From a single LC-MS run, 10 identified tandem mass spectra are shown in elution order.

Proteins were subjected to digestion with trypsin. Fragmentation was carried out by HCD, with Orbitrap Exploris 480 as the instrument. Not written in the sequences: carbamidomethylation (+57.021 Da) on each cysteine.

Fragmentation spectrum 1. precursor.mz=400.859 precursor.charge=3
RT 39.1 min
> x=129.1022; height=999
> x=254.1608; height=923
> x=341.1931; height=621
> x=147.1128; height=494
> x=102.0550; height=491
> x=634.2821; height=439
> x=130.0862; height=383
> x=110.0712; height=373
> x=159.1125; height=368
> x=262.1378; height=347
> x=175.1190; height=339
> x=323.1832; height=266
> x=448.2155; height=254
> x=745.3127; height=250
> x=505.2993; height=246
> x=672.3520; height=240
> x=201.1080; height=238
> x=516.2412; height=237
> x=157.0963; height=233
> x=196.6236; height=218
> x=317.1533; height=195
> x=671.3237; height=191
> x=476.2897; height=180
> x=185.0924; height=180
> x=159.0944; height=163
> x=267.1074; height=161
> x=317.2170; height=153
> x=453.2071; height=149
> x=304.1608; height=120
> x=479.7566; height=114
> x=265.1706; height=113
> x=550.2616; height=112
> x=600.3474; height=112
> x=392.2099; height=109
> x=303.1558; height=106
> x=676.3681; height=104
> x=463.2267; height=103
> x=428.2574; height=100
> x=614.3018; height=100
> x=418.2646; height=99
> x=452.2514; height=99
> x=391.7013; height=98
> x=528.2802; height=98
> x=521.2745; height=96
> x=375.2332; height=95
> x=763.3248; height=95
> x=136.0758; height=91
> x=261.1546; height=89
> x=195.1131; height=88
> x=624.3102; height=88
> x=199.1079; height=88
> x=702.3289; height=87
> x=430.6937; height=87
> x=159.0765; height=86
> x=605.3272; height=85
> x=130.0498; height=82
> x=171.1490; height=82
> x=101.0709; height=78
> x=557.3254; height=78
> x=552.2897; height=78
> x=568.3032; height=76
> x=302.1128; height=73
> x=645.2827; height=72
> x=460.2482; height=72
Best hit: RPSPEGEWDK
Confidence: 0.99
Also possible: none
Modifications: none; Backbone bonds with an ion: 8 of 9; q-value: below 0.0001
What each peak is:
- 102.0550: E immonium
- 129.1022: y1-H2O
- 130.0862: y1-NH3
- 147.1128: y1
- 254.1608: b2
- 262.1378: y2
- 323.1832: b3-H2O
- 341.1931: b3
- 430.6937: y7++
- 448.2155: y3
- 550.2616: b5-NH3
- 624.3102: b6
- 634.2821: y5
- 745.3127: y6-H2O
- 763.3248: y6

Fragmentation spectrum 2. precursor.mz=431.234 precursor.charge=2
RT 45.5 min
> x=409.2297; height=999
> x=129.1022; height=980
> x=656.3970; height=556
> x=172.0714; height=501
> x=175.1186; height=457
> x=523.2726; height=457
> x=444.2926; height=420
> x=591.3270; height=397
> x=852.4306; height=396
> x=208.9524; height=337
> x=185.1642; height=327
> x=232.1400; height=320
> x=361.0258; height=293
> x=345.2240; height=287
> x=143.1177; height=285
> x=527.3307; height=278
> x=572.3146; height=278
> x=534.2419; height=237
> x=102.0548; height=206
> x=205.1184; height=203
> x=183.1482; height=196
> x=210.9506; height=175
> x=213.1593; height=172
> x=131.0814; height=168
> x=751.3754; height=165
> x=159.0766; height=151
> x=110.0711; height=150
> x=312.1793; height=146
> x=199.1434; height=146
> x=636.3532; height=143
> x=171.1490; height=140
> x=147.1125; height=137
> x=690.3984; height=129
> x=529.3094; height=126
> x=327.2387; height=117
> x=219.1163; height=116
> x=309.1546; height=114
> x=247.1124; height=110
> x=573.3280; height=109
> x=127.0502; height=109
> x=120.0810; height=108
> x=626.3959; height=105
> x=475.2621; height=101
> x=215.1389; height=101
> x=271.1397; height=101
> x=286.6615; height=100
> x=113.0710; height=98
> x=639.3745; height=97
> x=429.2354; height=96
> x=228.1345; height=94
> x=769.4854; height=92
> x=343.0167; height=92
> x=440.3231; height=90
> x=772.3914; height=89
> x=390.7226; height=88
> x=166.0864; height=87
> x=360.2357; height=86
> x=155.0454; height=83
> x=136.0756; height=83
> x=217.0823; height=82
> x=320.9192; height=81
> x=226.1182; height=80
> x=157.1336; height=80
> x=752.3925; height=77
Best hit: GNVM(ox)VIGR
Confidence: 0.99
Also possible: none
Modifications: oxidation on M4; Backbone bonds with an ion: 6 of 7; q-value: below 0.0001
What each peak is:
- 155.0454: b2-NH3
- 172.0714: b2
- 175.1186: y1
- 232.1400: y2
- 271.1397: b3
- 345.2240: y3
- 444.2926: y4
- 527.3307: y5-CH4SO
- 591.3270: y5
- 626.3959: y6-CH4SO
- 690.3984: y6
Probable co-eluting peptide: KVVITDINPHR (3+, m/z 431.25): y2 312.1793, b3 327.2387, y3 409.2297, b4 440.3231, y4 523.2726, y5 636.3532, b6 656.3970, b7 769.4854, y7 852.4306

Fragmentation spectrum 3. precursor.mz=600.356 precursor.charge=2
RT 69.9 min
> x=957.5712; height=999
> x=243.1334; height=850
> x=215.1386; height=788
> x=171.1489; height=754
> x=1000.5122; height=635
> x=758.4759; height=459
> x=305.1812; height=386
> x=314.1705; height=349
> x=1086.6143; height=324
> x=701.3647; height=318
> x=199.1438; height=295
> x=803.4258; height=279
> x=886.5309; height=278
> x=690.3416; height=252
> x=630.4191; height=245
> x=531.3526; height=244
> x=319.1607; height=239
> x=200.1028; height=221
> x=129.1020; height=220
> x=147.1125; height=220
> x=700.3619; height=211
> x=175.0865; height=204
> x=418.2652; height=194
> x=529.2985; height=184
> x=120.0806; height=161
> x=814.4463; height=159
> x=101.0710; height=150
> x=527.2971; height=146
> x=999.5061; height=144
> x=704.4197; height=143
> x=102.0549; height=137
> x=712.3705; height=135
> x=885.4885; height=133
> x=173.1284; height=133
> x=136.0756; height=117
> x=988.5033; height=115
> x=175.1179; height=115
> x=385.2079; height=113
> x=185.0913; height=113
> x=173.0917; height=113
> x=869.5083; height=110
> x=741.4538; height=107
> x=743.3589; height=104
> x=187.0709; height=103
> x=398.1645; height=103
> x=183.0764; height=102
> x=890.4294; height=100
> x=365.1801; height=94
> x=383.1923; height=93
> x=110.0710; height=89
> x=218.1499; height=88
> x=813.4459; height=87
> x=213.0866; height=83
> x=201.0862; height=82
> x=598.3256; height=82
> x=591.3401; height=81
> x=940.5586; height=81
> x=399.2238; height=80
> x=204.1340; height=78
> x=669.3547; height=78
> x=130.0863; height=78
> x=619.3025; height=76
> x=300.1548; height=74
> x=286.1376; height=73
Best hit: IEAQQVLISAK
Confidence: 0.99
Also possible: none
Modifications: none; Backbone bonds with an ion: 10 of 10; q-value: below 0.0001
What each peak is:
- 101.0710: Q immonium
- 102.0549: E immonium
- 129.1020: y1-H2O
- 130.0863: y1-NH3
- 147.1125: y1
- 173.0917: int(EA-CO)
- 183.0764: int(EA-H2O)
- 200.1028: int(AQ)
- 201.0862: int(EA)
- 215.1386: a2
- 218.1499: y2
- 243.1334: b2
- 305.1812: y3
- 314.1705: b3
- 418.2652: y4
- 531.3526: y5
- 630.4191: y6
- 669.3547: b6
- 741.4538: y7-NH3
- 758.4759: y7
- 869.5083: y8-NH3
- 886.5309: y8
- 957.5712: y9
- 1086.6143: y10
Probable co-eluting peptide: DPGQLADLSER (2+, m/z 600.80): y1 175.1179, b2 213.0866, b4 398.1645, y5 619.3025, y6 690.3416, y7 803.4258, y9 988.5033

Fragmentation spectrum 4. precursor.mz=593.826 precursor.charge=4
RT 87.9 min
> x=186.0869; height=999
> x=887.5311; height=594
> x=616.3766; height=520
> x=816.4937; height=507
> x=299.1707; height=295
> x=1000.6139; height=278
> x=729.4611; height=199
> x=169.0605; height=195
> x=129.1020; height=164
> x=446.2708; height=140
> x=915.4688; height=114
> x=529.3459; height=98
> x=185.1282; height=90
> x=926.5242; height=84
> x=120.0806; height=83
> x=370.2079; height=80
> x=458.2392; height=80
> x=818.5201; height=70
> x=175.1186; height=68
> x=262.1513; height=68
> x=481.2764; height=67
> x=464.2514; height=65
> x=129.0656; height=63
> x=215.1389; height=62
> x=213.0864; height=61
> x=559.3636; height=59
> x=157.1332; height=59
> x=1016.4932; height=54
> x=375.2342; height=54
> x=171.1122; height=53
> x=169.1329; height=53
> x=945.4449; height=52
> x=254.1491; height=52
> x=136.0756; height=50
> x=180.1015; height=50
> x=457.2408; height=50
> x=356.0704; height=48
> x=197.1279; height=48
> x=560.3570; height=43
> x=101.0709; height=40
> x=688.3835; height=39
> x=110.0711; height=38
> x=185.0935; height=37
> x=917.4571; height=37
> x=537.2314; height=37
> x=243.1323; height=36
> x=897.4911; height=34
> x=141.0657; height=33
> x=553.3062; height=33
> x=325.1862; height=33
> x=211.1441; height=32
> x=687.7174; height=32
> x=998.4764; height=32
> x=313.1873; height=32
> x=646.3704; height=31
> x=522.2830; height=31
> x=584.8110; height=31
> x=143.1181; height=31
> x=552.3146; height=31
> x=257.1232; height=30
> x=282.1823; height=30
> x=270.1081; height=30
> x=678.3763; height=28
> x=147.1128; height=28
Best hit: VPDGPLTSHLQAIKPGDQVLMR
Confidence: 0.90
Also possible: none
Modifications: none; Backbone bonds with an ion: 8 of 21; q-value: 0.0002
What each peak is:
- 101.0709: Q immonium
- 110.0711: H immonium
- 169.1329: a2
- 175.1186: y1
- 197.1279: b2
- 458.2392: y8++
- 522.2830: y9++
- 646.3704: y5
- 678.3763: y12++
- 687.7174: y19+++
- 897.4911: y16++
- 915.4688: y8
Probable co-eluting peptide: GQIASLGIALSR (2+, m/z 593.35): b2 186.0869, y2 262.1513, b3 299.1707, b4 370.2079, y3 375.2342, y4 446.2708, b5 457.2408, y6 616.3766, y7 729.4611, y8 816.4937, y9 887.5311, y10 1000.6139

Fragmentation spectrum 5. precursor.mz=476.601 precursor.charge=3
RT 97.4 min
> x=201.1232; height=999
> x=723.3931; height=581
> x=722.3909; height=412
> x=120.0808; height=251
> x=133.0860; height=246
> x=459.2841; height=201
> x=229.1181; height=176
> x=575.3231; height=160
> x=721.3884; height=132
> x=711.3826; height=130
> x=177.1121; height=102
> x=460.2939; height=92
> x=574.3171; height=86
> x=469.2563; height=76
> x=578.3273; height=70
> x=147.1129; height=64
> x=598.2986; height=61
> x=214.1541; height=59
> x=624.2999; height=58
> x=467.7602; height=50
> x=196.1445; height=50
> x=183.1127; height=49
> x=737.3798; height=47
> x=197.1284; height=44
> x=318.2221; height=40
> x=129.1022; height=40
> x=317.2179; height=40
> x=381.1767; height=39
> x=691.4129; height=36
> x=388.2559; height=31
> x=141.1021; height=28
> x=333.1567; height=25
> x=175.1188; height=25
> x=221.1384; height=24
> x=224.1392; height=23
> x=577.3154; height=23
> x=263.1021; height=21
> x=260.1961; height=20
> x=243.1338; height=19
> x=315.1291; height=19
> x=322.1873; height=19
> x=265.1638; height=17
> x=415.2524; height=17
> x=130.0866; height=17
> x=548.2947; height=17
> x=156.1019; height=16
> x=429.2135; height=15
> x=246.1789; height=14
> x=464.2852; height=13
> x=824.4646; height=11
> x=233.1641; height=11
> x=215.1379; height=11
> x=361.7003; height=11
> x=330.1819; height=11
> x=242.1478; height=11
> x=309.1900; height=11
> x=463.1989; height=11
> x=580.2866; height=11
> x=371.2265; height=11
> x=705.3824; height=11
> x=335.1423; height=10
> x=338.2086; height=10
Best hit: DKPPADLINAFVK
Confidence: 0.90
Also possible: none
Modifications: none; Backbone bonds with an ion: 7 of 12; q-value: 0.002; Protein match: Nucleotidyltransferase (RL2183, Q1MH91); Protein positions: 79-91
What each peak is:
- 120.0808: F immonium
- 129.1022: y1-H2O
- 130.0866: y1-NH3
- 147.1129: y1
- 197.1284: y3++
- 246.1789: y2
- 464.2852: y4
- 578.3273: y5
- 624.2999: b6
- 691.4129: y6
- 737.3798: b7
Probable co-eluting peptide: QILEFFR (2+, m/z 476.77): y1 175.1188, b2 242.1478, y2 322.1873, y3 469.2563, y4 598.2986, y5 711.3826, y6 824.4646

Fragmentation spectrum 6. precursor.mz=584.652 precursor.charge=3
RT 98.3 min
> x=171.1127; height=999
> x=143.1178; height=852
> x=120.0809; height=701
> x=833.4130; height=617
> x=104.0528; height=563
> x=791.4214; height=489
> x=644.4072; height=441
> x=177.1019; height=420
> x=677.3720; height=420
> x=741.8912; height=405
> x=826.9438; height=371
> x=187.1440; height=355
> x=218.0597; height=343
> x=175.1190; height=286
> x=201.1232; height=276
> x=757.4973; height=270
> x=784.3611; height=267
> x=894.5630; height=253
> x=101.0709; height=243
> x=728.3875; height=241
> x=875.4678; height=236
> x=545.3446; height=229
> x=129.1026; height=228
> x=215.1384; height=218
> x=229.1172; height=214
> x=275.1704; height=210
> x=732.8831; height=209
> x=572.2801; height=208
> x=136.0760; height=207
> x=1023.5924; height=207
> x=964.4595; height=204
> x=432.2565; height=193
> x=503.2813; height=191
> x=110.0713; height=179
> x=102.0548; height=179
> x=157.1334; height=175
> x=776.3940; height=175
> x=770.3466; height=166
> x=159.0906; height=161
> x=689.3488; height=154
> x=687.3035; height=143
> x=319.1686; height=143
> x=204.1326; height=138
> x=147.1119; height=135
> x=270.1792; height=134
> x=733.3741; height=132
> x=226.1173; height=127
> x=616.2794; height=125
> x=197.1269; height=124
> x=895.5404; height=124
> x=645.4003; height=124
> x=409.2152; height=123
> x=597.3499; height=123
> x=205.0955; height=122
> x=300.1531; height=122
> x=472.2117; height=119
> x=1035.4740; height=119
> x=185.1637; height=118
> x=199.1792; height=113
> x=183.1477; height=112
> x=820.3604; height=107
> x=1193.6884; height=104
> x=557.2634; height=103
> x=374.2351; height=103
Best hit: VAVECGLEHIVLLSGR
Confidence: 0.99
Also possible: none
Modifications: only the fixed ones; Backbone bonds with an ion: 14 of 15; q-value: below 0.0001
What each peak is:
- 102.0548: E immonium
- 110.0713: H immonium
- 143.1178: a2
- 171.1127: b2
- 175.1190: y1
- 201.1232: int(LS)
- 229.1172: int(VE)
- 270.1792: b3
- 300.1531: int(AVE)
- 319.1686: y3
- 432.2565: y4
- 545.3446: y5
- 597.3499: y11++
- 616.2794: b6
- 644.4072: y6
- 677.3720: y12++
- 732.8831: y13-H2O++
- 733.3741: y13-NH3++
- 741.8912: y13++
- 757.4973: y7
- 791.4214: y14++
- 826.9438: y15++
- 894.5630: y8
- 1023.5924: y9
- 1193.6884: y11
Probable co-eluting peptide: GCVGELTAMGSWEVAGK (3+, m/z 584.61): y1 147.1119, y2 204.1326, b2 218.0597, y3 275.1704, y5 503.2813, y7 776.3940, y8 833.4130, y9 964.4595

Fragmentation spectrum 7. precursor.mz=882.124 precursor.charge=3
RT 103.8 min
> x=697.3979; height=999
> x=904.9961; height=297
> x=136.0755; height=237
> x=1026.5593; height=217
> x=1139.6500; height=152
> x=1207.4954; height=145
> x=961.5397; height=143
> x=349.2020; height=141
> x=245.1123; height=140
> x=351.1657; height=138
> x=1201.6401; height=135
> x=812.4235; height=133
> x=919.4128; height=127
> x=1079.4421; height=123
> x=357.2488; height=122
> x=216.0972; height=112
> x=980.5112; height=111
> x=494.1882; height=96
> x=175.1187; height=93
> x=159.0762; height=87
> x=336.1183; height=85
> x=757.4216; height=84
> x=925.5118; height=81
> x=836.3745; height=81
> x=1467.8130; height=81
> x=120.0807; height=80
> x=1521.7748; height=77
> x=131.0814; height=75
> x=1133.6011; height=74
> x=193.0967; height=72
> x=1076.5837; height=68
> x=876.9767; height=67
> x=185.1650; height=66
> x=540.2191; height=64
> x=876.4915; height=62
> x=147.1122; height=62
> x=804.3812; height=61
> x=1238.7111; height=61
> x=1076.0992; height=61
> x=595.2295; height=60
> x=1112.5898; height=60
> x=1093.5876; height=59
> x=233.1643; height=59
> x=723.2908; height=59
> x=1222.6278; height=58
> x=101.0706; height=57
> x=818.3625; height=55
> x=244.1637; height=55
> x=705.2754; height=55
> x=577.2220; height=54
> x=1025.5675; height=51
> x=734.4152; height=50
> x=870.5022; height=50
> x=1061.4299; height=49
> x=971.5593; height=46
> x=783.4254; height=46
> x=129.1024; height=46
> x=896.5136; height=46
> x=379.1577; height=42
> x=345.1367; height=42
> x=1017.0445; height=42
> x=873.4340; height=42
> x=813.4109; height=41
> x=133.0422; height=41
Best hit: SAGYDTQLGGNIGTAVLTLDPPKAER
Confidence: 0.99
Also possible: none
Modifications: none; Backbone bonds with an ion: 16 of 25; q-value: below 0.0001
What each peak is:
- 101.0706: Q immonium
- 131.0814: a2
- 136.0755: Y immonium
- 159.0762: b2
- 175.1187: y1
- 216.0972: b3
- 336.1183: int(GYD)
- 349.2020: y6++
- 351.1657: a4
- 379.1577: b4
- 494.1882: b5
- 577.2220: b6-H2O
- 595.2295: b6
- 697.3979: y6
- 705.2754: b7-H2O
- 723.2908: b7
- 734.4152: y14++
- 812.4235: y7
- 818.3625: b8-H2O
- 836.3745: b8
- 876.4915: y17++
- 904.9961: y18++
- 925.5118: y8
- 961.5397: y19++
- 1017.0445: y20-NH3++
- 1025.5675: y20++
- 1026.5593: y9
- 1076.0992: y21++
- 1133.6011: y22++
- 1139.6500: y10
- 1238.7111: y11
- 1467.8130: y14

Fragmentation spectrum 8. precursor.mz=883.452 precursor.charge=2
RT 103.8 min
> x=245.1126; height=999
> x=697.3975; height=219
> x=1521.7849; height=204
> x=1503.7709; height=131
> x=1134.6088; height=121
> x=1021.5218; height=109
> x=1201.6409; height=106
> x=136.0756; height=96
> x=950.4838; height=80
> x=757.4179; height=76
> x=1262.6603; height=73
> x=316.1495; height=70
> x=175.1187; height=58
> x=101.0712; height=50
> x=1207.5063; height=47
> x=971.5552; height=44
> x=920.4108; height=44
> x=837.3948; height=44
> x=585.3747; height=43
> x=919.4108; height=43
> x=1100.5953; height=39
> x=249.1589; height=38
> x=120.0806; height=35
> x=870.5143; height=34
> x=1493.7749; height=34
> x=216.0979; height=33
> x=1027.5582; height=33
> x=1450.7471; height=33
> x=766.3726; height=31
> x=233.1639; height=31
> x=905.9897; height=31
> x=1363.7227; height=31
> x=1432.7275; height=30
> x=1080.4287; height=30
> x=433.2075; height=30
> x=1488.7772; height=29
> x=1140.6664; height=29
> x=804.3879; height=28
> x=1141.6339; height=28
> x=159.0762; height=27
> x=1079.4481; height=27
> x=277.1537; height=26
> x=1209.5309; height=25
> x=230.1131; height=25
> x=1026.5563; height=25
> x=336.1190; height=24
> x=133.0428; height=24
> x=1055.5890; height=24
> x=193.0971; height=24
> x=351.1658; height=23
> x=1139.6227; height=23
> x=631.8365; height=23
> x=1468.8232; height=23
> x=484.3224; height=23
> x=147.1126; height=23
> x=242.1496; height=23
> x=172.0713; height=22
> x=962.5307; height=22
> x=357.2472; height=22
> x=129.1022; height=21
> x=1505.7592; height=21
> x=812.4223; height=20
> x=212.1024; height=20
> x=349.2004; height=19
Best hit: GNMGGVLHALALQTSAPE
Confidence: 0.99
Also possible: none
Modifications: none; Backbone bonds with an ion: 10 of 17; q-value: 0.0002
What each peak is:
- 101.0712: Q immonium
- 172.0713: b2
- 212.1024: int(QT-H2O)
- 230.1131: int(QT)
- 242.1496: int(LQ)
- 245.1126: y2
- 316.1495: y3
- 631.8365: b13++
- 766.3726: b8
- 837.3948: b9
- 950.4838: b10
- 1021.5218: b11
- 1134.6088: b12
- 1262.6603: b13
- 1363.7227: b14
- 1432.7275: b15-H2O
- 1450.7471: b15
- 1503.7709: b16-H2O
- 1521.7849: b16
Probable co-eluting peptide: SAGYDTQLGGNIGTAVLTLDPPKAER (3+, m/z 882.12): b2 159.0762, y1 175.1187, b3 216.0979, y6 697.3975, y7 812.4223, y9 1026.5563

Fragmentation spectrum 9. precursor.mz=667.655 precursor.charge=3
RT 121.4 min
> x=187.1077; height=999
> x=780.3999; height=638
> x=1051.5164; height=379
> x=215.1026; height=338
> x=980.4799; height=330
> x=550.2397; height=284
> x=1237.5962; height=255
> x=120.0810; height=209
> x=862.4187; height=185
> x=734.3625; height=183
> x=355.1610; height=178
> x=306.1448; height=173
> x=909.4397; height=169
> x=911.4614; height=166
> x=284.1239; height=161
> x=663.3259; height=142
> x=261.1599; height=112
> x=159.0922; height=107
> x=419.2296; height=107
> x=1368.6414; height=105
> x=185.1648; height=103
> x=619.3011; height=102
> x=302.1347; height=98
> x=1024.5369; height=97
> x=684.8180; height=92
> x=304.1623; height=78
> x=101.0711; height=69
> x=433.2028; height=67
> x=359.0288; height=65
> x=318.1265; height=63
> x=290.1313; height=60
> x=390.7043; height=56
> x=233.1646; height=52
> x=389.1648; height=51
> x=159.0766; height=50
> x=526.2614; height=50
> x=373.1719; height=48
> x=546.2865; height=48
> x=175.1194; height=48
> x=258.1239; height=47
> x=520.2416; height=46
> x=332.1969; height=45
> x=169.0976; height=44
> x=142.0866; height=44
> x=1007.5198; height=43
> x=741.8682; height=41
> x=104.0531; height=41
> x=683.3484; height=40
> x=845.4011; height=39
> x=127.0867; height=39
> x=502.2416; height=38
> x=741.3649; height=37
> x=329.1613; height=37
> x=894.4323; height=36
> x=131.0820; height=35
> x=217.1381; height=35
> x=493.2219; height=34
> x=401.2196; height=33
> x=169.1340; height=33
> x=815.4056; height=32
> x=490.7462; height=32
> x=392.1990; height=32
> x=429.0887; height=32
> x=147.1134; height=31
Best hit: DVSAFLMWAAEPHLEER
Confidence: 0.99
Also possible: none
Modifications: none; Backbone bonds with an ion: 15 of 16; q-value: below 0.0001
What each peak is:
- 104.0531: M immonium
- 120.0810: F immonium
- 131.0820: int(SA-CO)
- 159.0766: int(SA)
- 159.0922: W immonium
- 175.1194: y1
- 187.1077: a2
- 215.1026: b2
- 233.1646: int(FL-CO)
- 258.1239: int(WA)
- 261.1599: int(FL)
- 284.1239: b3-H2O
- 290.1313: int(MW-CO)
- 302.1347: b3
- 304.1623: y2
- 306.1448: int(SAF)
- 318.1265: int(MW)
- 329.1613: int(WAA)
- 332.1969: int(AFL)
- 355.1610: b4-H2O
- 373.1719: b4
- 389.1648: int(MWA)
- 390.7043: y6++
- 392.1990: int(FLM)
- 419.2296: int(SAFL)
- 433.2028: y3
- 490.7462: y8++
- 520.2416: b5
- 526.2614: y9++
- 546.2865: y4
- 619.3011: y10++
- 683.3484: y5
- 684.8180: y11++
- 741.3649: y12++
- 741.8682: y12++ isotope
- 780.3999: y6
- 909.4397: y7
- 980.4799: y8
- 1051.5164: y9
- 1237.5962: y10
- 1368.6414: y11
Probable co-eluting peptide: LGANQQLADLIQALGCGTR (3+, m/z 667.02): y4 493.2219, y5 550.2397, y6 663.3259, y7 734.3625, y8 862.4187, b9 911.4614, b10 1024.5369

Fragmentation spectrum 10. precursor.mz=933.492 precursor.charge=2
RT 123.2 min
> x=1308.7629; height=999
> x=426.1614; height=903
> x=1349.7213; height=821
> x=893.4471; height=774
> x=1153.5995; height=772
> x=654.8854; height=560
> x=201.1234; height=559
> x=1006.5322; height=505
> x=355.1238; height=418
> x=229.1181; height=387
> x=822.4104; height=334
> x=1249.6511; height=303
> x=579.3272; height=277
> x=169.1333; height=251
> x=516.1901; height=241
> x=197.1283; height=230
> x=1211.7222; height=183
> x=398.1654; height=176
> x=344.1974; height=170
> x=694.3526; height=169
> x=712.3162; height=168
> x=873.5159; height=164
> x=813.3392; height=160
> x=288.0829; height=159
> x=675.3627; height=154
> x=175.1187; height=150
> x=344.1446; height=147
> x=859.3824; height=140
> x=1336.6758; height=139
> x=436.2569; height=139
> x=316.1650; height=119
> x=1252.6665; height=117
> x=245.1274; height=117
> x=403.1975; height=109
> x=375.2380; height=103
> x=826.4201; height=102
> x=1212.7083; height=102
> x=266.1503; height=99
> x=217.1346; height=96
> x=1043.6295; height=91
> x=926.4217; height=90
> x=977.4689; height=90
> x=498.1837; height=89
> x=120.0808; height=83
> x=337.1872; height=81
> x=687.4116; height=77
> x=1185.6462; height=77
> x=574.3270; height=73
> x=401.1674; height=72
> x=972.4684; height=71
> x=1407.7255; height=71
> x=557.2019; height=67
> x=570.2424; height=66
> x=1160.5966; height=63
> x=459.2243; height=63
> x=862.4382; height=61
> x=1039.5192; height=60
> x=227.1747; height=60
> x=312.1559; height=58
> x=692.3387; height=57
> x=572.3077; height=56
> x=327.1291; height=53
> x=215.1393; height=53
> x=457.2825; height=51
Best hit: ITPFASPLLLGFDAM(ox)EK
Confidence: 0.90
Also possible: none
Modifications: oxidation on M15; Backbone bonds with an ion: 7 of 16; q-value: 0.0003
What each peak is:
- 120.0808: F immonium
- 197.1283: b2-H2O
- 215.1393: b2
- 813.3392: y7
- 826.4201: y15++
- 926.4217: y8
- 1039.5192: y9
- 1185.6462: y11-CH4SO
- 1249.6511: y11
- 1336.6758: y12
- 1407.7255: y13
Probable co-eluting peptide: DLDGDPVFLAQDGFSLR (2+, m/z 932.95): y1 175.1187, b2 229.1181, b3 344.1446, b4 401.1674, b5 516.1901, y5 579.3272, y6 694.3526, b7 712.3162, y7 822.4104, b8 859.3824, y8 893.4471, b9 972.4684, y9 1006.5322, y10 1153.5995, y11 1252.6665, y12 1349.7213